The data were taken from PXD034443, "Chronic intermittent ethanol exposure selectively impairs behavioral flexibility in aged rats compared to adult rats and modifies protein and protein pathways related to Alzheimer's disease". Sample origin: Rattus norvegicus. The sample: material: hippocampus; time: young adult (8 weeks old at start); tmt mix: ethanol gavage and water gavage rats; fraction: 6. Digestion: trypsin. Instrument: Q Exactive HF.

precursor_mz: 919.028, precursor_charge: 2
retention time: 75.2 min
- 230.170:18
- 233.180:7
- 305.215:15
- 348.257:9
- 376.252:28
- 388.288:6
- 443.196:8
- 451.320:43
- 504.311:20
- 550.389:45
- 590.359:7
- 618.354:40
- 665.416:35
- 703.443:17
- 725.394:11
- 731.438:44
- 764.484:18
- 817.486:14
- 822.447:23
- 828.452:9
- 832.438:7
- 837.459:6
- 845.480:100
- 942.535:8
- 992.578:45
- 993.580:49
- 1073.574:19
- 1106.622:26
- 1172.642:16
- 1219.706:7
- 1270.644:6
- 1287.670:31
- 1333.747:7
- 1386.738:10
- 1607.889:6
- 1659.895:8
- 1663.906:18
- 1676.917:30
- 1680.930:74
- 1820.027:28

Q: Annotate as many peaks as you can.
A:
ion	m/z
b5+	845.48
y6+ isotope	993.58
y2+	550.39
y6+	992.58
b4+	731.44
y1+	451.32
b3+	618.35
y3+	665.42
b9+	1287.67
b1+	376.25
y7+	1106.62
b2+	504.31
b7+	1073.57
y4+	764.48
a4+	703.44
b8+	1172.64
intact tag	305.22
a5+	817.49
b10+	1386.74
a1+	348.26
b5-NH3+	828.45
b6+	942.54
int PMVD	443.20
y8+	1219.71
y9+	1333.75
a3+	590.36
b9-NH3+	1270.64

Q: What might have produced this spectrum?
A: (+304.21)-AQNLNPMVDVK(+304.21)
Estimated probability: 99%
Competing matches: n/a